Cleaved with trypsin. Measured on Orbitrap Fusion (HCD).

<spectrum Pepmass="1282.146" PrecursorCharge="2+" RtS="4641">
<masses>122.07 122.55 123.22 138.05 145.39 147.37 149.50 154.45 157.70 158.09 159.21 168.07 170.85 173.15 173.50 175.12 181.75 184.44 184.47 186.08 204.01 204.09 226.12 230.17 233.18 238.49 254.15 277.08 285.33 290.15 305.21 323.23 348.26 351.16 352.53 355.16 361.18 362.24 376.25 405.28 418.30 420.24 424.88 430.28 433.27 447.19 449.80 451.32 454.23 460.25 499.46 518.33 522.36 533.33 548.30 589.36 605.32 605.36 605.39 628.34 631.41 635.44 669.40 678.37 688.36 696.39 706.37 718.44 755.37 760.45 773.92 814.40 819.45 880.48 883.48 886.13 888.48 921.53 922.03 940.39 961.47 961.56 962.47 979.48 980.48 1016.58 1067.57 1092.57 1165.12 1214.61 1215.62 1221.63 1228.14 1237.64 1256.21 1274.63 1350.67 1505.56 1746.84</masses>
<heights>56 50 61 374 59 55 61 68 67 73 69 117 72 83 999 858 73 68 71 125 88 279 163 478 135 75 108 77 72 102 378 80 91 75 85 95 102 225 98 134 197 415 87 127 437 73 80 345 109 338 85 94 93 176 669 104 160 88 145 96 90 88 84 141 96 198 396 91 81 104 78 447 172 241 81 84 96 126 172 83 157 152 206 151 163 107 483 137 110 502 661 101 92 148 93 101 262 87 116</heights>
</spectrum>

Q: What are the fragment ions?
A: y1 175.12 | b2 548.30 | y11 isotope 1215.62 | y11 1214.61 | y7 814.40 | b1 433.27 | b4 706.37 | intact tag 305.21 | y4 460.25 | b5 819.45 | b6 isotope 980.48 | b3 605.32 | y8 961.47 | b6 979.48 | a4 678.37 | b7 1092.57 | a1 405.28 | internal PQEV 454.23 | internal PGV 254.15 | y3 361.18 | y2 290.15 | b4-H2O 688.36 | internal QEP 355.16 | y1-NH3 158.09

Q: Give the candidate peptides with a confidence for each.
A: [TMTpro]-QDGTLC[Carbamidomethyl]LQEPGVFPQEVADR (confidence 99%)

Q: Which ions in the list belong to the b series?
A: b1, b2, b3, b4, b5, b6 and b7.

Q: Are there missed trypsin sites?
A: None were missed.